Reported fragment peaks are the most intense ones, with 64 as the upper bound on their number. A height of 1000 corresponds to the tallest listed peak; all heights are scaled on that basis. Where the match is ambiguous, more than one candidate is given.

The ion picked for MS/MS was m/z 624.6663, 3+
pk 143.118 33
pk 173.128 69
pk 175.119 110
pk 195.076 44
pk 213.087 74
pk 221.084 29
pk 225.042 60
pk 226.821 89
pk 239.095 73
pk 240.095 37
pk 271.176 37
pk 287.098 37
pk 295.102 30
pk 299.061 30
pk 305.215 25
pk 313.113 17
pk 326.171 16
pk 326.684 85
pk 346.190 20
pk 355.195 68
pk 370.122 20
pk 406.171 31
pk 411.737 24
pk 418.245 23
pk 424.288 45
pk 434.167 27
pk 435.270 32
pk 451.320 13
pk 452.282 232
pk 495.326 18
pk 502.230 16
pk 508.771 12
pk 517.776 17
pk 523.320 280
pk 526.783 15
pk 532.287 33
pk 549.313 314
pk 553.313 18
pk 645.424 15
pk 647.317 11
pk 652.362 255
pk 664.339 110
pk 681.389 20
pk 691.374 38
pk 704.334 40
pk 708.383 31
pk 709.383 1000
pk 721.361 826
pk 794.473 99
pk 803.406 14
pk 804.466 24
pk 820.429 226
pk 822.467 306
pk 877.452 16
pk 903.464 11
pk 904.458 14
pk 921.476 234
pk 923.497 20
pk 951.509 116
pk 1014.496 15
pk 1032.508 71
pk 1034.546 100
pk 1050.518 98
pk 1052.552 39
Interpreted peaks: 175.12 is y1, 271.18 is y2-NH3, 287.10 is internal GDN, 305.22 is whole tag, 418.25 is y3-NH3, 424.29 is a1, 434.17 is internal GDNF, 435.27 is y3, 452.28 is b1, 495.33 is a2, 523.32 is b2, 532.29 is y4-NH3, 549.31 is y4, 647.32 is y5-NH3, 652.36 is b3, 664.34 is y5, 681.39 is a4, 691.37 is b4-H2O, 704.33 is y6-NH3, 709.38 is b4, 721.36 is y6, 794.47 is a5, 803.41 is y7-NH3, 820.43 is y7, 822.47 is b5, 903.46 is y8-H2O, 904.46 is y8-NH3, 921.48 is y8, 951.51 is b6, 1032.51 is y9-H2O, 1034.55 is b7-H2O, 1050.52 is y9, 1052.55 is b7
Top hit: (tmtpro)-FAEGLETVGDNFLR
How sure: 99%
PTMs: a TMTpro tag on the N-terminus
Molecular formula: C78[13C]7H131N19[15N]2O26
Theoretical neutral mass: 1870.9750 Da
Precursor error: +1.1 ppm
Share of listed intensity explained: 82%
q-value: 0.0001
Observed mass: 1870.977 Da
Order not shown by the fragments: F12-L13

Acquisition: Digested with trypsin. Measurements were performed with Orbitrap Fusion Lumos as the instrument.